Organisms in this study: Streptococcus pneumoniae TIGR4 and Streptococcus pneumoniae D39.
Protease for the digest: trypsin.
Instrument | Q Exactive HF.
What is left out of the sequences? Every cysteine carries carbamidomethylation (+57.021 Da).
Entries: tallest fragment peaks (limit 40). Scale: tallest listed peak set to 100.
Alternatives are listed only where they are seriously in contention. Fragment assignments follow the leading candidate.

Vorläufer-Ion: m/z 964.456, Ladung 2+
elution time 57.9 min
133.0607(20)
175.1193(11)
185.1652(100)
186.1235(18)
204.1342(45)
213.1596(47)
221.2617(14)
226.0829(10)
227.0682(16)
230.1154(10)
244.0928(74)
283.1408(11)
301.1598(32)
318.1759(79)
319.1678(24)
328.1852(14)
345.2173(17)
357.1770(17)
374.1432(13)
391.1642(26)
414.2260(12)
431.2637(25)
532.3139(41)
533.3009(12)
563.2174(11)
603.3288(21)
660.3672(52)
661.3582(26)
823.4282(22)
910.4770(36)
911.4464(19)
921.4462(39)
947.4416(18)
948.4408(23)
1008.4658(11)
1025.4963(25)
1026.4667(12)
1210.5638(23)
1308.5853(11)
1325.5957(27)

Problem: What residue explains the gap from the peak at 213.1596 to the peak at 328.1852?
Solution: The gap is 115.0256, which matches aspartate (D), residue mass 115.0269.

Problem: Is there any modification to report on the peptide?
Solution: None to report.

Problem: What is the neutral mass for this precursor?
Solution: 1926.897 Da, the result of (m/z minus 1.00728) times 2.

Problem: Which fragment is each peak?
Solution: {"y2 +GK": 204.1342, "y3 +N": 318.1759, "y4 +I": 431.2637, "y5 +T": 532.3139, "y7 +GA": 660.3672, "y8 +Y": 823.4282, "y9 +S": 910.4770, "y10 +D": 1025.4963, "y12 +GQ": 1210.5638, "y13 +D": 1325.5957, "b2 +VI": 213.1596, "b3 +D": 328.1852, "y2-H2O": 186.1235, "y10-NH3": 1008.4658, "y13-NH3": 1308.5853, "a2": 185.1652, "internal-GAT": 230.1154, "internal-DQ": 244.0928, "internal-IDQ": 357.1770, "internal-DQF": 391.1642}

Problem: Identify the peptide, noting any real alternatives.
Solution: VIDQFDGQDSYGATINGK
Confidence: firm, 99%
Alternative assignments: none

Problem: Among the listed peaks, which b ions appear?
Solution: b2 and b3.

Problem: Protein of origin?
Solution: Endopeptidase O (pepO, A0A0H2ZQ35, Streptococcus pneumoniae), residues 516 to 533.

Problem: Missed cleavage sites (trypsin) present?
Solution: None present.